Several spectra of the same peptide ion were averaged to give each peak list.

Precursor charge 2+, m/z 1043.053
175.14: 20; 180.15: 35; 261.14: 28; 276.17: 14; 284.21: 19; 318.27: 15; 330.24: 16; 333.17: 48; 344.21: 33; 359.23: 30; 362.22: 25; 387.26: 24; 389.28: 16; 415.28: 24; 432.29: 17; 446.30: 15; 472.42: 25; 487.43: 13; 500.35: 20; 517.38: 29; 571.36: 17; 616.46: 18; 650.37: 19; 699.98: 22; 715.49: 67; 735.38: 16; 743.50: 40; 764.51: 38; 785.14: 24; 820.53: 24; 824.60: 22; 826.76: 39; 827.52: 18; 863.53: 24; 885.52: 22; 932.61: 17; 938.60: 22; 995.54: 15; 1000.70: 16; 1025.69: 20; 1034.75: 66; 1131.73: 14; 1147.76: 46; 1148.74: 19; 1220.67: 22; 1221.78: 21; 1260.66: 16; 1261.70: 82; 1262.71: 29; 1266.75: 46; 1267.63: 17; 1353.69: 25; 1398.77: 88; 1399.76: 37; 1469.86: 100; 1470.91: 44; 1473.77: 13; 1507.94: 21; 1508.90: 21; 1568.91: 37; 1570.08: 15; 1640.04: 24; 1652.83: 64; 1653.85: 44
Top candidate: FGQLAVAHNGNLVNYQALR (0.99)
Modifications: none | Calculated monoisotopic mass: 2084.0916 Da | Explained intensity: 50% | Order taken from the database: F1-Q3, N11-L12, A17-L18
Peak annotations: y1 175.14 | y3 359.23 | y4 487.43 | y5 650.37 | y6 764.51 | y7 863.53 | y10 1147.76 | y11 1261.70 | y12 1398.77 | y12 2+ 699.98 | y13 1469.86 | y13 2+ 735.38 | y14 1568.91 | y14 2+ 785.14 | y15 1640.04 | y15 2+ 820.53 | b3 333.17 | b4 446.30 | b5 517.38 | b6 616.46 | b8 824.60 | b9 938.60 | b10 995.54 | b5-NH3 500.35 | y10 isotope 1148.74 | y11 isotope 1262.71 | y12 isotope 1399.76 | y13 isotope 1470.91 | y14 isotope 1570.08

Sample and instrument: The sample was sourced from Zea mays. Tandem mass spectra were obtained by HCD. Fragment masses are of low resolution, good to about 0.5 m/z.